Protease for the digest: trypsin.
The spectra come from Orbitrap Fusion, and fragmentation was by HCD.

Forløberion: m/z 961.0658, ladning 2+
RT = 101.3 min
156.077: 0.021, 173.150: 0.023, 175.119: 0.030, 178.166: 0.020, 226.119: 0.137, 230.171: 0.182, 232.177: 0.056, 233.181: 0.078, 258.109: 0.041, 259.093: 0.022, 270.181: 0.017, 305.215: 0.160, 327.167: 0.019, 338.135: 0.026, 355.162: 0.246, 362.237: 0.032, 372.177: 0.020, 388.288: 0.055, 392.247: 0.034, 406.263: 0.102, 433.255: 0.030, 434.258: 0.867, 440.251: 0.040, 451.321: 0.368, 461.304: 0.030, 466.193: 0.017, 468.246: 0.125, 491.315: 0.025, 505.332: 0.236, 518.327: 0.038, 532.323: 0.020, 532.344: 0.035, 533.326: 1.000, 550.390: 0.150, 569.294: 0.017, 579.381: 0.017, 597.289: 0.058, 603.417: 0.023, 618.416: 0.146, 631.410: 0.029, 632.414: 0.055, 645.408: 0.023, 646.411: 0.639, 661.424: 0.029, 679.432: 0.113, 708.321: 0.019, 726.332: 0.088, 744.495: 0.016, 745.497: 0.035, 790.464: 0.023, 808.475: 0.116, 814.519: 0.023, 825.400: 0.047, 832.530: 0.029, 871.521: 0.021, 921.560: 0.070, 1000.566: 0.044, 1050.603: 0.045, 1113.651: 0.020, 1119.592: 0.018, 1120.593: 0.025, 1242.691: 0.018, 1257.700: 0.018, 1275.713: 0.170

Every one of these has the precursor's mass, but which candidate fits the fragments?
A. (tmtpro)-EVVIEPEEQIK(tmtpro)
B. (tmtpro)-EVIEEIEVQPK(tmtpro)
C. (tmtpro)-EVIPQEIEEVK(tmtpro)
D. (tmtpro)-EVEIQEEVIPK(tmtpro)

C.

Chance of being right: 99%
What each peak is: internal PQ (226.119), internal QE (258.109), internal EE (259.093), intact tag (305.215), internal PQE (355.162), internal EIE (372.177), a1 (406.263), b1 (434.258), y1 (451.321), internal IPQE (468.246), a2 (505.332), b2 (533.326), y2 (550.390), internal PQEIE (597.289), a3 (618.416), b3 (646.411), y3-H2O (661.424), y3 (679.432), internal PQEIEE (726.332), y4-H2O (790.464), y4 (808.475), b5 (871.521), y5 (921.560), b6 (1000.566), y6 (1050.603), b7 (1113.651), b8 (1242.691), y8-H2O (1257.700), y8 (1275.713)